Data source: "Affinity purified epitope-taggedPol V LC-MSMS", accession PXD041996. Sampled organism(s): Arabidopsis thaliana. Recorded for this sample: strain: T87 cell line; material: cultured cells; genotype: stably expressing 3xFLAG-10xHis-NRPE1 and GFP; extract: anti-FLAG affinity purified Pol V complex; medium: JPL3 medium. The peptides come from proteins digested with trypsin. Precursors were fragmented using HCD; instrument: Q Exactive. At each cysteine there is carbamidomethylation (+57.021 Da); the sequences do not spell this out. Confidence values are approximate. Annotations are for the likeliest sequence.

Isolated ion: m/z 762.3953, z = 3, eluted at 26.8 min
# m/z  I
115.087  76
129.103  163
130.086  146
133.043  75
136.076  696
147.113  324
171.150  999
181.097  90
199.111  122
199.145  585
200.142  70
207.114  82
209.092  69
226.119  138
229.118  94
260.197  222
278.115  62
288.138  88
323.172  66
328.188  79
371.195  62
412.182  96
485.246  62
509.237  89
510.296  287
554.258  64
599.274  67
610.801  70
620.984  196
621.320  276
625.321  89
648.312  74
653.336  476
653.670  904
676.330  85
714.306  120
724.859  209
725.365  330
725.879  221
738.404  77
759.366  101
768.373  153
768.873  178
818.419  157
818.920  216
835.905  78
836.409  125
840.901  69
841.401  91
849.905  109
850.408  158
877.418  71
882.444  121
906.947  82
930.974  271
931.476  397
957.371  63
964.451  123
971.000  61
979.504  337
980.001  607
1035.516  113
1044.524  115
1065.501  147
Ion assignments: y1 +K = 147.11; y2 +I = 260.20; y4 +SY = 510.30; y5 +D = 625.32; y6 +I = 738.40; y14^2 = 818.42; y15^2 +Q = 882.44; y16^2 +P = 930.97; y17^2 +P = 979.50; y17^3 = 653.34; b2 +VV = 199.15; b3 +E = 328.19; b8 = 836.41; y1-H2O = 129.10; y1-NH3 = 130.09; y18-NH3^2 = 1035.52; a2 = 171.15; internal PQ = 226.12; internal VE = 229.12; internal PPQ = 323.17; internal PQGE = 412.18; internal PPQGE = 509.24; imm Y = 136.08; y17^3 13C = 653.67; y14^2 13C = 818.92; y16^2 13C = 931.48; y17^2 13C = 980.00
Rank 1: VVEPPQGEPTRDEIIDSYIK 99%
Mass error: +2.4 ppm; Bonds covered: 11 of 19; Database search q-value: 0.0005; Neutral mass: 2284.164 Da; Specificity: one end was not made by the enzyme